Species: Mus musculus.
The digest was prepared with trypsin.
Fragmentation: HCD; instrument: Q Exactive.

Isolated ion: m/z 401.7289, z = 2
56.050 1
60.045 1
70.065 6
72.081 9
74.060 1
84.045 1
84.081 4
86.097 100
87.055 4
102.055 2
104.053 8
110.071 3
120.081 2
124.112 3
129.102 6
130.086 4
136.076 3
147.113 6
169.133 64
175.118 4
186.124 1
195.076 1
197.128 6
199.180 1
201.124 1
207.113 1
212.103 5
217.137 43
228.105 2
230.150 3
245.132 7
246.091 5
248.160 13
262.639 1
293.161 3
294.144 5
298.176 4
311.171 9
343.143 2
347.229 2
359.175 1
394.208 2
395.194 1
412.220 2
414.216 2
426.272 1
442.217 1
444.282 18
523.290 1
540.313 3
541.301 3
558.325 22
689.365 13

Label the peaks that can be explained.
147.11 -> y1; 248.16 -> y2; 347.23 -> y3; 444.28 -> y4; 558.33 -> y5; 689.37 -> y6; 245.13 -> b2; 359.18 -> b3; 129.10 -> y1-H2O; 130.09 -> y1-NH3; 230.15 -> y2-H2O; 426.27 -> y4-H2O; 540.31 -> y5-H2O; 541.30 -> y5-NH3; 217.14 -> a2; 169.13 -> internal PV-CO; 197.13 -> internal PV; 201.12 -> internal VT; 212.10 -> internal NP; 246.09 -> internal MN; 298.18 -> internal PVT; 311.17 -> internal NPV; 343.14 -> internal MNP; 412.22 -> internal NPVT; 70.07 -> imm. P; 72.08 -> imm. V; 74.06 -> imm. T; 84.08 -> imm. K-NH3; 86.10 -> imm. L/I; 87.06 -> imm. N; 104.05 -> imm. M

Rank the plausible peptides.
LMNPVTK (prob. 99%)

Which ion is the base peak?
The signal at m/z 86.097 is annotated imm. L/I: the immonium ion of leucine or isoleucine.